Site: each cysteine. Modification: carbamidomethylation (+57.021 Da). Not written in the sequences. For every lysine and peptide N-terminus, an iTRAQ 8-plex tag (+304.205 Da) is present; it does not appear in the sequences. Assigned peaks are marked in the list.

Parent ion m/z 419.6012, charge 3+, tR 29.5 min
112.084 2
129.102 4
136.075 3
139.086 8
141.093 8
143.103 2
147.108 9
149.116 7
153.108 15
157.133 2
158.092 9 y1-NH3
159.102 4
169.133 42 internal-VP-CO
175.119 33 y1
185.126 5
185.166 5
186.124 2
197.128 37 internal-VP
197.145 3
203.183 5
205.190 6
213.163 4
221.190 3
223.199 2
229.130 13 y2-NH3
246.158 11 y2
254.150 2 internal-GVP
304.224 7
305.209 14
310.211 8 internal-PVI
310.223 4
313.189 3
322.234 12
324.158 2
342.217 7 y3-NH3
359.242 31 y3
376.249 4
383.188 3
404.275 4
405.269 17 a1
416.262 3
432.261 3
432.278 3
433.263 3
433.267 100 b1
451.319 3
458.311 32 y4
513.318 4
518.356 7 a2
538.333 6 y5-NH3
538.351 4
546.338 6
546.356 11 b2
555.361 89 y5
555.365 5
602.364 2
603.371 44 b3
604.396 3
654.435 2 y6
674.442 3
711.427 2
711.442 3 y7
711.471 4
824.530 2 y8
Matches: {"QLGVPVIAR": "very strong"}
Modified residues: only the fixed ones
Formula: C50[13C]7H101N16[15N]O14
Calculated mass: 1255.7919 Da
Precursor mass error: -8.1 ppm
Bond coverage: 8 of 8
Protein's organism: Felis catus
Residues the ladder does not order: none

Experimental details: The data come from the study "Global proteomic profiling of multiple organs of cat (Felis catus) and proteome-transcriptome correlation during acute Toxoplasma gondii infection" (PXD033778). The sample comes from Felis catus. Cats were orally infected with Toxoplasma gondii PRU cysts or given PBS, and six organs were harvested on day 7 post-infection. iTRAQ 8-plex proteomics compared infected and control cats in each organ. Conditions of this sample: time: 7 days post-infection. The protease here was trypsin. Instrument = TripleTOF 5600.